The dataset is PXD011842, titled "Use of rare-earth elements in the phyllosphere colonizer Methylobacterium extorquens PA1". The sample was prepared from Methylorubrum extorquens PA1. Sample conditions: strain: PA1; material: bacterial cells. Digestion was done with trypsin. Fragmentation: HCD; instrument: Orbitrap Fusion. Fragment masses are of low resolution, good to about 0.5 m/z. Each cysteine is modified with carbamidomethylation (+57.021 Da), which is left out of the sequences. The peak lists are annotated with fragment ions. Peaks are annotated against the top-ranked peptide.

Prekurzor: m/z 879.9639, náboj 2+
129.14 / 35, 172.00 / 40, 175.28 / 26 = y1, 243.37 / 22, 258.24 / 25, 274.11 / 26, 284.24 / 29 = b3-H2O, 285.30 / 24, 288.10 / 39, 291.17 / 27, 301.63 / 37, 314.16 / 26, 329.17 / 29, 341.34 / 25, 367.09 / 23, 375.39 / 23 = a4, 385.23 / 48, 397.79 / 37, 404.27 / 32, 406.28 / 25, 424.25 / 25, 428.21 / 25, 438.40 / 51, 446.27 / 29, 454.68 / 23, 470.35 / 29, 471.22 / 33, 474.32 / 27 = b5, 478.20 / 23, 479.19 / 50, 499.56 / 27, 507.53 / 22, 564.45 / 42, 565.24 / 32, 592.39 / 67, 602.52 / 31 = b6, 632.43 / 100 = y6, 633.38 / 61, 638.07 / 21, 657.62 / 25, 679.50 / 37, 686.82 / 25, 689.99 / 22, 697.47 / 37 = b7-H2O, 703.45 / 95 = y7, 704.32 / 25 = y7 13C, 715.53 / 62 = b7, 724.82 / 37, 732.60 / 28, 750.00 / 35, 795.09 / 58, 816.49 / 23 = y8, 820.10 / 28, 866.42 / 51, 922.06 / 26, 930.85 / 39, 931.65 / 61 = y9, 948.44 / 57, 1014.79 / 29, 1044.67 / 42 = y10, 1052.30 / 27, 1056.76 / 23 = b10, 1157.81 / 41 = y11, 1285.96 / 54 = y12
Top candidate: SLTTAQILDLAPDASSR
How sure: confident, 99%
PTMs: none
Chemical formula: C74H127N21O28
Calculated mass: 1757.9159 Da
Precursor error: -1.5 ppm
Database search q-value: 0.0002
Source protein: Zinc finger SWIM domain protein (Mchl_1793, B7KUF1)
Residues: 2-18
Species: Methylorubrum extorquens
Order not fixed by the main ion series: S1-A5, P12-S16